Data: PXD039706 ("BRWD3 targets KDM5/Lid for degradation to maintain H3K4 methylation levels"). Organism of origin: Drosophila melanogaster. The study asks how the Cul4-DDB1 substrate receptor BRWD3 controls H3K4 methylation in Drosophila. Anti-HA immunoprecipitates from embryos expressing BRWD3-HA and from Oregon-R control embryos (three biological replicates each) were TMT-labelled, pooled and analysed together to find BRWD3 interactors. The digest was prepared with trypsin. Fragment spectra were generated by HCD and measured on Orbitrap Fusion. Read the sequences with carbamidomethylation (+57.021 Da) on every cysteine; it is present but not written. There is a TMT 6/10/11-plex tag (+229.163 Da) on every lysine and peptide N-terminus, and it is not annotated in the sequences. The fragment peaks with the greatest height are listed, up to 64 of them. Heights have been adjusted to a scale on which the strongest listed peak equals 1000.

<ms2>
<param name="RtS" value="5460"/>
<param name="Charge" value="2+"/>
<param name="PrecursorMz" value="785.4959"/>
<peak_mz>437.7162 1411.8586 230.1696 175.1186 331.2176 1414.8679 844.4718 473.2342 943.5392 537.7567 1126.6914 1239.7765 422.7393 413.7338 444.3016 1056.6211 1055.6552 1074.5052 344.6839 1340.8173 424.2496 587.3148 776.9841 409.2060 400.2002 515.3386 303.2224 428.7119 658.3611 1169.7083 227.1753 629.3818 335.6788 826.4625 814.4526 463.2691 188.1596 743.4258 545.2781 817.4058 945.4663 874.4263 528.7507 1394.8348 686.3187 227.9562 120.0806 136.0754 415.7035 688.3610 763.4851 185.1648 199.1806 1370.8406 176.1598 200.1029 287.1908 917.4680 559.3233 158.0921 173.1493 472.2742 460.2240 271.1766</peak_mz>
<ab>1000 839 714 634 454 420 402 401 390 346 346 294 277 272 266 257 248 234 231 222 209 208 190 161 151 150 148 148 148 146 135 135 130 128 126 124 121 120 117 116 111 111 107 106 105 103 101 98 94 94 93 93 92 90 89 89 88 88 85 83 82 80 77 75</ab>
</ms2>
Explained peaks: y1 at 175.1186 | y9 at 1055.6552 | y10 at 1126.6914 | y11 at 1239.7765 | b1 at 331.2176 | b2 at 444.3016 | b3 at 515.3386 | b4 at 629.3818 | b5 at 743.4258 | b6 at 844.4718 | b7 at 943.5392 | b8 at 1056.6211 | b9 at 1169.7083 | y1-NH3 at 158.0921 | y2-NH3 at 271.1766 | b6-H2O at 826.4625 | a1 at 303.2224 | prec-NH3^2+ at 776.9841 | intact tag at 230.1696
Call: TLANNTVLLLLR
Chance of being right: 99%
Mass error: -2.8 ppm
Explained intensity: 39%
Bonds covered: 10 of 11
Precursor neutral mass: 1568.977 Da
Order not shown by the fragments: none